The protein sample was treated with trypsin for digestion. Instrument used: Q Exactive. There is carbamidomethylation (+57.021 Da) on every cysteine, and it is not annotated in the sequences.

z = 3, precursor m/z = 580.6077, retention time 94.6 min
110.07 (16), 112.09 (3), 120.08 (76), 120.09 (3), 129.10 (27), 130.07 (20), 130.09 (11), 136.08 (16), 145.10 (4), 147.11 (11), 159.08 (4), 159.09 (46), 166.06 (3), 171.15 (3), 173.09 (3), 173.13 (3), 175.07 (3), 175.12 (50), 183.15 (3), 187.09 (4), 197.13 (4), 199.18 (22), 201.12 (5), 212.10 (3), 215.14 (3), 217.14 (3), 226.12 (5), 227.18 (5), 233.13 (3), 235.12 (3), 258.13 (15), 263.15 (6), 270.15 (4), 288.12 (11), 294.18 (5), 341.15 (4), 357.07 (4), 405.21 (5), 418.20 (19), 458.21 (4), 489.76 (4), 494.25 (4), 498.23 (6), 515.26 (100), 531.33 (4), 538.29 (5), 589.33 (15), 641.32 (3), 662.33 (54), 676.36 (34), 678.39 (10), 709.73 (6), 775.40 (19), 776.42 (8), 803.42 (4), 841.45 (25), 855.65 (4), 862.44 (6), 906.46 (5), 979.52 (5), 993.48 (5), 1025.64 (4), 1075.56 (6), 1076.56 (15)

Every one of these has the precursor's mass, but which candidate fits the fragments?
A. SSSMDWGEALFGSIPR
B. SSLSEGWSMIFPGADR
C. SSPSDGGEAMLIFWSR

Candidate B.

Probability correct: 0.99
Fragment matches: y1 = 175.12; y4 = 418.20; y5 = 515.26; y5^2 = 258.13; y6 = 662.33; y7 = 775.40; y9 = 993.48; b2 = 175.07; y5-17 = 498.23; b3-18 = 270.15; int SL-28 = 173.13; int SL = 201.12; int PGA = 226.12; int PGAD = 341.15; immonium R-17 = 112.09; immonium F = 120.08; immonium W = 159.09